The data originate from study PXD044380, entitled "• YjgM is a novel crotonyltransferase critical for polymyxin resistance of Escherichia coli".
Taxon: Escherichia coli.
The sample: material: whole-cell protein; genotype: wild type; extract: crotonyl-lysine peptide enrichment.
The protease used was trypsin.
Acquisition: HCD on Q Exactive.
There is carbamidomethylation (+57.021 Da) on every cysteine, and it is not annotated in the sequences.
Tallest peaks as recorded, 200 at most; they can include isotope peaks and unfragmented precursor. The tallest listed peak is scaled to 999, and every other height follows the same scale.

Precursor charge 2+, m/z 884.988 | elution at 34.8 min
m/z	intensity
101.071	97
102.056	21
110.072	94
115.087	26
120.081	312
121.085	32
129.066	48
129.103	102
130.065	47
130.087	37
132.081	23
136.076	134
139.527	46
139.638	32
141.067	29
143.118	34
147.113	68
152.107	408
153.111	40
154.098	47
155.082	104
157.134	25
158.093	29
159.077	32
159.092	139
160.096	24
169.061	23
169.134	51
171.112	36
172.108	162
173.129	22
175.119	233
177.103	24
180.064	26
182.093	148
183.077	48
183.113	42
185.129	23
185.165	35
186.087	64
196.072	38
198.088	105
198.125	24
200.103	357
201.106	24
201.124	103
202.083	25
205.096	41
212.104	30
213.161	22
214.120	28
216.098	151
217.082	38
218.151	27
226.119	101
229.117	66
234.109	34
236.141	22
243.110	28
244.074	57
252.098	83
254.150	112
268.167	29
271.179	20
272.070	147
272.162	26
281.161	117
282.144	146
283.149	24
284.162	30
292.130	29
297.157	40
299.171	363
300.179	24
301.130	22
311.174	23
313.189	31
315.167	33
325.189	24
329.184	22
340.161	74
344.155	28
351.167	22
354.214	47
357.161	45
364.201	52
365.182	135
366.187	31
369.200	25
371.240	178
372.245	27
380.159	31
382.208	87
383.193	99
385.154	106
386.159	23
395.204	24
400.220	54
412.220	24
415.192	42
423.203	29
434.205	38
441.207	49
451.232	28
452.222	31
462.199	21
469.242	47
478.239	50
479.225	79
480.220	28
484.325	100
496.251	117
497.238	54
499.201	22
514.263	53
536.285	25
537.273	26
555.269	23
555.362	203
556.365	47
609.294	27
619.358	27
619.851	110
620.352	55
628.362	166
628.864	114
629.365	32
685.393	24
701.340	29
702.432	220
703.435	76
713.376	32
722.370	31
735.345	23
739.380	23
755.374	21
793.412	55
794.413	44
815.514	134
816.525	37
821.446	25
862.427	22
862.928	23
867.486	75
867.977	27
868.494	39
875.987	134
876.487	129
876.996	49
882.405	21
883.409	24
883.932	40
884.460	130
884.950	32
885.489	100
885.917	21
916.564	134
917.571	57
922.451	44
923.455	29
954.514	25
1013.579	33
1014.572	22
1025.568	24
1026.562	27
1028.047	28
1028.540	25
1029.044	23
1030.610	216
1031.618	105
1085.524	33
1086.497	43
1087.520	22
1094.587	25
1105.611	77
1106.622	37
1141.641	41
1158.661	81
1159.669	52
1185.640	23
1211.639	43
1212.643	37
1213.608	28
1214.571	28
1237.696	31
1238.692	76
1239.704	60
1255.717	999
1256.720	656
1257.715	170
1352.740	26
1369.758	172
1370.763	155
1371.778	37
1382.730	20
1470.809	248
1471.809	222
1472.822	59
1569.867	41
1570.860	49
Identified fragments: 101.071 [a1+] | 120.081 [imm(F)] | 121.085 [imm(F) M+1] | 143.118 [AV-CO internal] | 157.134 [AI-CO internal] | 158.093 [y1-NH3+] | 171.112 [AV internal] | 172.108 [a2+] | 173.129 [VT-CO internal] | 175.119 [y1+] | 182.093 [b2-H2O+] | 183.077 [b2-NH3+] | 183.113 [VT-H2O internal] | 185.129 [AI internal] | 198.088 [TN-H2O internal] | 198.125 [PQ-CO internal] | 200.103 [b2+] | 201.106 [b2+ M+1] | 201.124 [VT internal] | 212.104 [NP internal] | 216.098 [TN internal] | 226.119 [PQ internal] | 243.110 [QN internal] | 254.150 [AVT-H2O internal] | 271.179 [a3+] | 272.162 [AVT internal] | 281.161 [b3-H2O+] | 282.144 [b3-NH3+] | 283.149 [b3-NH3+ M+1] | 297.157 [VTN-H2O internal] | 299.171 [b3+] | 311.174 [NTL-H2O internal] | 315.167 [VTN internal] | 329.184 [NTL internal] | 340.161 [NPQ internal] | 344.155 [QNT internal] | 354.214 [y2-NH3+] | 371.240 [y2+] | 372.245 [y2+ M+1] | 382.208 [b4-H2O+] | 383.193 [b4-NH3+] | 400.220 [b4+] | 412.220 [VTNP internal] | 441.207 [TNPQ internal] | 484.325 [y3+] | 496.251 [b5-H2O+] | 497.238 [b5-NH3+] | 514.263 [b5+] | 555.362 [y4+] | 556.365 [y4+ M+1] | 619.358 [y10-H2O++] | 619.851 [y10-NH3++] | 620.352 [y10-NH3++ M+1] | 628.362 [y10++] | 628.864 [y10++ M+1] | 629.365 [y10++ M+2] | 702.432 [y5+] | 703.435 [y5+ M+1] | 739.380 [b7+] | 815.514 [y6+] | 875.987 [precursor-H2O++] | 876.487 [precursor-H2O++ M+1] | 876.996 [precursor-H2O++ M+2] | 916.564 [y7+] | 917.571 [y7+ M+1] | 1013.579 [y8-NH3+] | 1030.610 [y8+] | 1031.618 [y8+ M+1] | 1141.641 [y9-NH3+] | 1158.661 [y9+] | 1159.669 [y9+ M+1] | 1237.696 [y10-H2O+] | 1238.692 [y10-NH3+] | 1239.704 [y10-NH3+ M+1] | 1255.717 [y10+] | 1256.720 [y10+ M+1] | 1257.715 [y10+ M+2] | 1352.740 [y11-NH3+] | 1369.758 [y11+] | 1370.763 [y11+ M+1] | 1371.778 [y11+ M+2] | 1470.809 [y12+] | 1471.809 [y12+ M+1] | 1472.822 [y12+ M+2] | 1569.867 [y13+] | 1570.860 [y13+ M+1]
Best match: QAVTNPQNTLFAIK[Crotonyl]R
Conf.: firm
Could also be: none in contention
PTMs: crotonylation on K14
Elemental formula: C79H129N23O23
Calculated mass: 1767.9632 Da
Intensity explained: 65%
Bond coverage: 13 of 14
From protein: Chaperone protein DnaK (dnaK, P0A6Z0)
Location: 57-71
Stretches of unproven order: Q1-A2